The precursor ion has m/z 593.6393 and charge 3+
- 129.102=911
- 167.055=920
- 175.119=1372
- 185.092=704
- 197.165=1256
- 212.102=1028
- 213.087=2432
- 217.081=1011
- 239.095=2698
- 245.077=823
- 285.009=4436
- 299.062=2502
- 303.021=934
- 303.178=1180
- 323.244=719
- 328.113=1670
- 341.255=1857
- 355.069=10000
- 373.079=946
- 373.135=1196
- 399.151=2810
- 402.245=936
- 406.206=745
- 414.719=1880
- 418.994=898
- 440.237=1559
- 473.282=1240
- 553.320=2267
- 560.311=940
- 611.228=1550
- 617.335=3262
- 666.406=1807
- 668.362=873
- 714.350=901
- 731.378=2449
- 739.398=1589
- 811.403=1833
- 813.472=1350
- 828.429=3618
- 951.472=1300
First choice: KVIPDDAPDPNGSAVQR - near certain
Modifications: none; Elemental formula: C75H123N23O27; Theoretical neutral mass: 1777.8959 Da; Precursor error: +0.1 ppm; Explained intensity: 45%; Bonds covered: 11 of 16; Neutral mass: 1777.896 Da; Peptide ends: one end was not made by the enzyme
Peaks accounted for: 175.119 (y1), 303.178 (y2), 323.244 (b3-H2O), 328.113 (int. PDD), 341.255 (b3), 399.151 (int. PDDA), 402.245 (y3), 406.206 (y8-NH3²⁺), 414.719 (y8²⁺), 473.282 (y4), 560.311 (y5), 611.228 (int. PDDAPD), 617.335 (y6), 668.362 (b6), 714.350 (y7-NH3), 731.378 (y7), 739.398 (b7), 811.403 (y8-NH3), 828.429 (y8), 951.472 (b9)

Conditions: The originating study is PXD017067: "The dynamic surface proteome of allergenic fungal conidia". Digest: trypsin. Instrument for these spectra: Q Exactive.